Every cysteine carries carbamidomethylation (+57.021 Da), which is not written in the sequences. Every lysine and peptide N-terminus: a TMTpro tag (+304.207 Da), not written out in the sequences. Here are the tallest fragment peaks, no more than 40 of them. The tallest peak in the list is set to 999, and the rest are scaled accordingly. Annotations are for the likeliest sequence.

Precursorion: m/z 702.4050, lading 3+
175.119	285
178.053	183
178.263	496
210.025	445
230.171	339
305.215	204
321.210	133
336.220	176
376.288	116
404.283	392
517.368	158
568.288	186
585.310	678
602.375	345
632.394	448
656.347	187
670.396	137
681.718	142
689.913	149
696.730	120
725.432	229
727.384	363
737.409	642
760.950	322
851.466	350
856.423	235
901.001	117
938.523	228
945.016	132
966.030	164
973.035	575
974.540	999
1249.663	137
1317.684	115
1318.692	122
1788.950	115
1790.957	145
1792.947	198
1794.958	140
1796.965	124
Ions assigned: 175.119 = y1 +R, 585.310 = y5, 656.347 = y6 +A, 727.384 = y7 +A, 856.423 = y8 +E, 737.409 = y11(2+) +ANK, 851.466 = y13(2+) +LD, 404.283 = b1 +V, 517.368 = b2 +L, 632.394 = b3 +D, 689.913 = b7(2+), 725.432 = b8(2+) +A, 760.950 = b9(2+) +A, 568.288 = y5-NH3, 376.288 = a1, 696.730 = parent-NH3(3+), 305.215 = whole tag
Suggested sequence: VLDANKEAAPGQQR
Conf.: secure, 99%
Modified residues: only the fixed ones; Formula: C78[13C]14H155N23[15N]4O28; Calculated mass: 2104.1886 Da; Mass error: +2.2 ppm; Matched intensity: 47%; Backbone bonds with an ion: 8 of 13; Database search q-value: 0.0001; From protein: Cytosolic iron-sulfur assembly component 3 (Ciao3, Q7TMW6); Location: 97-110; Organism: Mus musculus; Precursor neutral mass: 2104.193 Da; Residues whose order the peaks leave open: A4-K6, P10-Q13

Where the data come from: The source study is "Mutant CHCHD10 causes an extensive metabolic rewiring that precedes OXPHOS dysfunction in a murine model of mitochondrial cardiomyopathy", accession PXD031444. Biological source: Mus musculus. Recorded for this sample: material: heart. Proteins were proteolysed with trypsin. Instrument used: Orbitrap Fusion Lumos. Fragmentation used: HCD.